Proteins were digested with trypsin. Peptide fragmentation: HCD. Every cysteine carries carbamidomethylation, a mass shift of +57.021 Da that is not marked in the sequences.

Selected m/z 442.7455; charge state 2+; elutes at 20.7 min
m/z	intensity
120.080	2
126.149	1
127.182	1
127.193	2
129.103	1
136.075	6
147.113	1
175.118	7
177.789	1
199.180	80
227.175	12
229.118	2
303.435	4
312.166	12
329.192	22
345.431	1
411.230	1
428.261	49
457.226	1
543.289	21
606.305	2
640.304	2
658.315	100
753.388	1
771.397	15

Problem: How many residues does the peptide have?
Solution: Residue count: 8.

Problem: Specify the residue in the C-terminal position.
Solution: It is arginine (R).

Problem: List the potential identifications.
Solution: LIDDVPGR (confidence 99%)

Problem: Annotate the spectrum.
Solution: y1 (175.12), a2 (199.18), b2 (227.18), internal ID (229.12), y3-NH3 (312.17), y3 (329.19), y4-NH3 (411.23), y4 (428.26), b4 (457.23), y5 (543.29), y6-H2O (640.30), y6 (658.32), y7-H2O (753.39), y7 (771.40)

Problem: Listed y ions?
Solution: y1, y3, y4, y5, y6 and y7.

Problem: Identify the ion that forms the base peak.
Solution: The peak at m/z 658.315 comes from y6, that is, the last 6 residues (DDVPGR), charge 1+.

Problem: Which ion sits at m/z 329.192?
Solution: That peak, m/z 329.192, is y3: the last 3 residues (PGR), charge 1+.

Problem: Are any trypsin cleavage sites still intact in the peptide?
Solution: No.